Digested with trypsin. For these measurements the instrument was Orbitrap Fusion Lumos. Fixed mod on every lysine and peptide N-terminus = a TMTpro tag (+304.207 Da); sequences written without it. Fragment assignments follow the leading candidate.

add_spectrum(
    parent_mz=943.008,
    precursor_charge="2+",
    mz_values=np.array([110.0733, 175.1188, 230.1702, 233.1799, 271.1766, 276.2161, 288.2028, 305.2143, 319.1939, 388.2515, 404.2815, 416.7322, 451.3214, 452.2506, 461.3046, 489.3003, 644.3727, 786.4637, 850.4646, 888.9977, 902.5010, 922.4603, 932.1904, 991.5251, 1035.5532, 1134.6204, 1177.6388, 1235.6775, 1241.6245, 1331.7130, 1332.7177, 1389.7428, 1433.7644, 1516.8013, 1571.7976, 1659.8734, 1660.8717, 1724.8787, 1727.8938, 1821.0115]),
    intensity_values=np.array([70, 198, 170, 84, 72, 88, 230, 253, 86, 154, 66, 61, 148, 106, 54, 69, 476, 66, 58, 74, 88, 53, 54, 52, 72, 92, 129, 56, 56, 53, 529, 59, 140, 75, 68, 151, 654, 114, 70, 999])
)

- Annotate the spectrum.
  175.1188 -> y1 | 288.2028 -> y2 | 644.3727 -> y5 | 922.4603 -> y7 | 1035.5532 -> y8 | 1134.6204 -> y9 | 1235.6775 -> y10 | 1332.7177 -> y11 | 1433.7644 -> y12 | 452.2506 -> b1 | 850.4646 -> b5 | 271.1766 -> y2-17 | 489.3003 -> b2-64 | 786.4637 -> b5-64 | 1177.6388 -> b8-64 | 305.2143 -> whole tag

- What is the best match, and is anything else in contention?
  M[+15.9949]TPTVLYDVQELR
Conf.: very strong, 99%

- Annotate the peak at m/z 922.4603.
  m/z 922.4603 = y7; the last 7 residues (YDVQELR), charge 1+.